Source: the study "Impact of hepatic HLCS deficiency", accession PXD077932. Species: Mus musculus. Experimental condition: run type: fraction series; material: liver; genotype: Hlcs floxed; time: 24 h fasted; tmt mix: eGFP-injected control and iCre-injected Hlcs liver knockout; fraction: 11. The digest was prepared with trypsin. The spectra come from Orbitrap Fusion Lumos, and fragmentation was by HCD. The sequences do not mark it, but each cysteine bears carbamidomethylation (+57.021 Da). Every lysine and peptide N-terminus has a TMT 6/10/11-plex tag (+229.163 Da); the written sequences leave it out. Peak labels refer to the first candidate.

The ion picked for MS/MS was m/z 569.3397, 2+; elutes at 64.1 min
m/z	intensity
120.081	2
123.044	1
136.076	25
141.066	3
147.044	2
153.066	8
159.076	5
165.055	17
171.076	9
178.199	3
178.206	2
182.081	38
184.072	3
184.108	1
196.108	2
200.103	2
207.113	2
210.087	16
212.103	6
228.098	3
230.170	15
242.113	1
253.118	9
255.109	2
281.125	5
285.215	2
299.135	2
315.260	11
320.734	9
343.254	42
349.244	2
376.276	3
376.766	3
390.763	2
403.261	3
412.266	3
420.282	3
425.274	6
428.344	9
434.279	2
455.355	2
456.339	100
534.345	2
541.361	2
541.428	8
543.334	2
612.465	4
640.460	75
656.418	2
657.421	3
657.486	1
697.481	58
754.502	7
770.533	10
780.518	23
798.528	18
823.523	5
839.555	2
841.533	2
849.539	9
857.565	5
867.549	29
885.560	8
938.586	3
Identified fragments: 136.076 (immonium Y) | 141.066 (int GT-H2O) | 159.076 (int GT) | 182.081 (y(1)) | 230.170 (tag ion) | 253.118 (y(2)) | 315.260 (a(1)) | 343.254 (b(1)) | 428.344 (a(2)) | 456.339 (b(2)) | 541.428 (a(3)) | 612.465 (a(4)) | 640.460 (b(4)) | 697.481 (b(5)) | 770.533 (a(6)) | 780.518 (b(6)-H2O) | 798.528 (b(6)) | 857.565 (a(7)) | 867.549 (b(7)-H2O) | 885.560 (b(7)) | 938.586 (b(8)-H2O)
Top candidate: LIIAGTSAY
Confidence: 99%
Modified residues: only the fixed ones
Monoisotopic mass: 1136.6644 Da
Error: +0.4 ppm
Intensity explained: 75%
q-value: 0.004
From protein: Serine hydroxymethyltransferase, mitochondrial (Shmt2, Q9CZN7)
Position in protein: 220-228
Protein's organism: Mus musculus
Precursor neutral mass: 1136.665 Da
Termini: one end was not made by the enzyme
Stretches of unproven order: I3-A4